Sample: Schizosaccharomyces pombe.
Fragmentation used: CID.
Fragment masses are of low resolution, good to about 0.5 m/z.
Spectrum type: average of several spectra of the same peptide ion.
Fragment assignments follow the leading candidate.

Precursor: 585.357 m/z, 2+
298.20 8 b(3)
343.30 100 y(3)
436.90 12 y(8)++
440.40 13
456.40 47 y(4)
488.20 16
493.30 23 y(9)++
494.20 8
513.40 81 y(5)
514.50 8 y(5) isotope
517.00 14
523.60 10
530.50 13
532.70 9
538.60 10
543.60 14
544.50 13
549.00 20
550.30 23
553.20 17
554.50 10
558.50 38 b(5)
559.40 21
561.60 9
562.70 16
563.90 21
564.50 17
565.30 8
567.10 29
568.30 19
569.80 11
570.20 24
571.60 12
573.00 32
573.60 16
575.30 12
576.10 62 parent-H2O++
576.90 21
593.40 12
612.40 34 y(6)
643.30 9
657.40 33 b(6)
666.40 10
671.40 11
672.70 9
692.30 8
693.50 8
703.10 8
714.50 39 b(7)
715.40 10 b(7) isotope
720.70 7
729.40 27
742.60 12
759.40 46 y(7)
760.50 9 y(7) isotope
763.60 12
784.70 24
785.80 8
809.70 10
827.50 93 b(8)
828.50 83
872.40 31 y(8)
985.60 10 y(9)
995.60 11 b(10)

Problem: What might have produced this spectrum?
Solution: LAIIM(ox)VGLPAR
Certainty: 0.99

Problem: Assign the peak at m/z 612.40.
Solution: m/z 612.40 is identified as y(6), representing the last 6 residues (VGLPAR), charge 1+.

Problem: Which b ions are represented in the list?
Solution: b3, b5, b6, b7, b8 and b10.